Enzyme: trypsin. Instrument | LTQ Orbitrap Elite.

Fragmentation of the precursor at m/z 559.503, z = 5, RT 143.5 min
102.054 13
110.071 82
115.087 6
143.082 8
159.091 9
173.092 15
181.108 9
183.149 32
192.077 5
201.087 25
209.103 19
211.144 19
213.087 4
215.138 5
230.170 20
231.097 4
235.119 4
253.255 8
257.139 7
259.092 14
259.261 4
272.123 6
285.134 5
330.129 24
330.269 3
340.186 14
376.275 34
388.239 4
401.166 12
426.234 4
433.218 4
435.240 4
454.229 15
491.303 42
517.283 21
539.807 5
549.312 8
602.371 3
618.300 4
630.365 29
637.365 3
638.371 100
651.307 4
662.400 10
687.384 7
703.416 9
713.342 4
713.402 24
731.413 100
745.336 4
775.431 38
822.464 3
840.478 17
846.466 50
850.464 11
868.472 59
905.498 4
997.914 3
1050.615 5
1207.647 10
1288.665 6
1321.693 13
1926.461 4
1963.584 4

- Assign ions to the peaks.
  [(376.275, "y1"), (491.303, "y2"), (638.371, "y3"), (775.431, "y4"), (846.466, "y5"), (1288.665, "y9"), (388.239, "b2"), (517.283, "b3"), (630.365, "b4"), (731.413, "b5"), (868.472, "b6"), (539.807, "b8^2+"), (1207.647, "b9"), (1321.693, "b10"), (713.402, "b5-18"), (850.464, "b6-18"), (602.371, "a4"), (703.416, "a5"), (840.478, "a6"), (115.087, "AA-28 internal"), (143.082, "AA internal"), (173.092, "AE-28 internal"), (181.108, "AH-28 internal"), (183.149, "PI-28 internal"), (201.087, "AE internal"), (209.103, "AH internal"), (211.144, "PI internal"), (215.138, "LT internal"), (231.097, "EE-28 internal"), (235.119, "HP internal"), (257.139, "HF-28 internal"), (259.092, "EE internal"), (272.123, "AAE internal"), (285.134, "HF internal"), (330.129, "AEE internal"), (340.186, "PIE internal"), (401.166, "AAEE internal"), (454.229, "PIEN internal"), (102.054, "Imm-E"), (110.071, "Imm-H"), (230.170, "cleaved tag")]

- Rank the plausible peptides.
  [TMT6plex]-SAELTHPIENIAAEEIAHFDK[TMT6plex]
Certainty: near certain

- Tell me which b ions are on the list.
  b2, b3, b4, b5, b6, b8, b9 and b10.